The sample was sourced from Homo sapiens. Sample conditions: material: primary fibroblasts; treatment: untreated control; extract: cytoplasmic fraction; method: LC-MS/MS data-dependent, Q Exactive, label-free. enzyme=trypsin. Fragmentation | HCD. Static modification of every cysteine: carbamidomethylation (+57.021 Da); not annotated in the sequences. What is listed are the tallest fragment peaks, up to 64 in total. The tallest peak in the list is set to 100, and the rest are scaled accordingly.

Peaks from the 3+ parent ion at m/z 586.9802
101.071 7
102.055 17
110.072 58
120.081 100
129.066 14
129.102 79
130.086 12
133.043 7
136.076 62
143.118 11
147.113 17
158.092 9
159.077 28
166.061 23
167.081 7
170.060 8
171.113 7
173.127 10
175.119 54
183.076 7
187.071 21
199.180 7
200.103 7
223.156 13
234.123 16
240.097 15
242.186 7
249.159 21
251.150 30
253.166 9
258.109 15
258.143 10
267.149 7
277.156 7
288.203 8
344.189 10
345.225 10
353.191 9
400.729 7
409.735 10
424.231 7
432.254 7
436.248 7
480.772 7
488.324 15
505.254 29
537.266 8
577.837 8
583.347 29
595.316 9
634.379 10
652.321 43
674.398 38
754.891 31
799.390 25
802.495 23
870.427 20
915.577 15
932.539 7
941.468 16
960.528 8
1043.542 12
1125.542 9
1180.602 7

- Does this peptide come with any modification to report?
  Modifications to report: none.

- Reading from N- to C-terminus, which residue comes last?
  R, that is, arginine.

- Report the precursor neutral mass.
  1757.919 Da, where the mass equals 3 times (m/z − 1.00728).

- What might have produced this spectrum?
  1. IHLRNPSAAFFCVAR, 0.99

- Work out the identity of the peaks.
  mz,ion
110.072,imm H
120.081,imm F
133.043,imm C(cam)
143.118,int(VA-CO)
158.092,y1-NH3
159.077,int(SA)
171.113,int(VA)
175.119,y1
223.156,a2
251.150,b2
345.225,y3
400.729,b7-H2O 2+
409.735,b7 2+
436.248,b8-H2O 2+
480.772,b9 2+
505.254,y4
634.379,b5
652.321,y5
754.891,y13 2+
799.390,y6
870.427,y7
932.539,a9
941.468,y8
960.528,b9
1125.542,y10

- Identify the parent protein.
  Gamma-glutamylcyclotransferase (GGCT, O75223), residues 31 to 45.